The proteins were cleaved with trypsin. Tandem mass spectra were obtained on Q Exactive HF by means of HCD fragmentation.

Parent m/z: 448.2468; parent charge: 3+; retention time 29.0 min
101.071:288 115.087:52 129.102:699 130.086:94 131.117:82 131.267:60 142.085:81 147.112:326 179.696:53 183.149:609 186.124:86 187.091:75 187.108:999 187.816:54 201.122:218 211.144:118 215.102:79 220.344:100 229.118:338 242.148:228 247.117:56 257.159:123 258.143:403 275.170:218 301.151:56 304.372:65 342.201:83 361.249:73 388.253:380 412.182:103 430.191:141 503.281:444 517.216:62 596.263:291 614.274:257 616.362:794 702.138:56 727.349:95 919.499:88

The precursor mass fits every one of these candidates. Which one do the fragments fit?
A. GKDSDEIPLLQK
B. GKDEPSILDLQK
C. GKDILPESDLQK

B, peptide GKDEPSILDLQK.

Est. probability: 99%
Fragment annotation:
* 147.11 = y1
* 275.17 = y2
* 388.25 = y3
* 503.28 = y4
* 616.36 = y5
* 186.12 = b2
* 301.15 = b3
* 430.19 = b4
* 614.27 = b6
* 727.35 = b7
* 129.10 = y1-18
* 130.09 = y1-17
* 257.16 = y2-18
* 258.14 = y2-17
* 412.18 = b4-18
* 596.26 = b6-18
* 201.12 = SI internal
* 229.12 = LD internal
* 242.15 = LQ internal
* 342.20 = ILD internal
* 101.07 = imm(Q)